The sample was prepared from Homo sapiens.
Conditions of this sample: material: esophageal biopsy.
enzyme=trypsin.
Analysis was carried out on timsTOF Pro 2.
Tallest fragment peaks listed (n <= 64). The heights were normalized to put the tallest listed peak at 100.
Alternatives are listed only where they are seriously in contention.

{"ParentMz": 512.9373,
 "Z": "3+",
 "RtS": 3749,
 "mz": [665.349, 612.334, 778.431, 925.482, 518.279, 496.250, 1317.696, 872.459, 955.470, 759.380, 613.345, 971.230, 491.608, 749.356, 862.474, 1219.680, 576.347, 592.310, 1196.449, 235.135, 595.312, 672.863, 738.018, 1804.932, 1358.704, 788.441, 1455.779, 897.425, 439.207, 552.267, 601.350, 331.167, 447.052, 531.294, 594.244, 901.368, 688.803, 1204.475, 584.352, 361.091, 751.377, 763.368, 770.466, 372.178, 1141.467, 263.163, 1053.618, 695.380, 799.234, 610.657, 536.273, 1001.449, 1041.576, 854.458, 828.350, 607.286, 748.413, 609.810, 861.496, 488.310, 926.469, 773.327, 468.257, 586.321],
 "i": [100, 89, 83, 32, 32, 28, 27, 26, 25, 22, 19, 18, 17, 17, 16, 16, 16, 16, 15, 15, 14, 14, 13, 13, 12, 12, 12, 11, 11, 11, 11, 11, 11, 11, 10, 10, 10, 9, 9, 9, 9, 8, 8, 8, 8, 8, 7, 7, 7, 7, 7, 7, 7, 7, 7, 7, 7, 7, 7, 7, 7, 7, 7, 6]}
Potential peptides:
- KAQANVM(+15.99)LFLEEK: 0.90
Calculated mass: 1535.8018 Da | Precursor mass error: -7.6 ppm | Share of listed intensity explained: 33% | Bonds covered: 3 of 12 | Observed mass: 1535.790 Da
Labelled peaks: 372.18 is internal LEE | 491.61 is precursor-CH4SO^3+ | 496.25 is b5-NH3 | 518.28 is y4 | 595.31 is b6-NH3 | 665.35 is y5 | 695.38 is b7-CH4SO | 759.38 is b7 | 778.43 is y6 | 854.46 is b8-H2O | 872.46 is b8